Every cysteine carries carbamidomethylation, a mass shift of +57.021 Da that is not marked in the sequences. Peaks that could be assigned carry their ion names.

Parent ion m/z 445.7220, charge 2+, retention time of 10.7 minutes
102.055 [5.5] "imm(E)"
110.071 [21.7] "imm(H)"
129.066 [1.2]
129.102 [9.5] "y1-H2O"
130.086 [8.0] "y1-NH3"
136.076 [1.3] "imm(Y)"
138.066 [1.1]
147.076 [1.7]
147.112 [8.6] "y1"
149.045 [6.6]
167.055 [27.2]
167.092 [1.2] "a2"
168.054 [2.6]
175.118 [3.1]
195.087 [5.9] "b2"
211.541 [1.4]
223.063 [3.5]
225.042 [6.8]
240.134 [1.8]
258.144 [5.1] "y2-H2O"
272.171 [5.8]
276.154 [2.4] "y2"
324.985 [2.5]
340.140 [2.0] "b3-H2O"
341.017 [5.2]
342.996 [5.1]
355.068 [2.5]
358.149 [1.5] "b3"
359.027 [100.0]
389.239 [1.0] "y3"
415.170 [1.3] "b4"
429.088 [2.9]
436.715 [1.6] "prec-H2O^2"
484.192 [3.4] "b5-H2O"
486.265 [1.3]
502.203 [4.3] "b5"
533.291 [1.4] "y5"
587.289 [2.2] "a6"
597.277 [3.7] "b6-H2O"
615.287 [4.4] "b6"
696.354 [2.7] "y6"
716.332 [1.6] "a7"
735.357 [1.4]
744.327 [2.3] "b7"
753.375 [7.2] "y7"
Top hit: HGYGSLEK
Probability: 99%
Precursor mass error: +0.1 ppm; Intensity explained: 37%; Cleavages seen: 7 of 7; Protein: Radial spoke head 1 homolog (LOC116306947, A0A6P8J4M7); Residues: 90-97; Neutral mass: 889.429 Da; Order not shown by the fragments: none

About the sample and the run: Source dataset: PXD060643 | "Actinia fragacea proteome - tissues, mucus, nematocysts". The sample was obtained from Actinia fragacea. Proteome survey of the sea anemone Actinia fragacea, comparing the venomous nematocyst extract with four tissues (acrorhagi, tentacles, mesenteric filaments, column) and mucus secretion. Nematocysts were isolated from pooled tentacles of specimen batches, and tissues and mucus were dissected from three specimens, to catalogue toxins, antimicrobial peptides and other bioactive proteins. Experimental condition: material: nematocysts; extract: SDT buffer protein extract, trypsin digest. The peptides come from proteins digested with trypsin. The mass spectrometer used for acquisition was Q Exactive HF.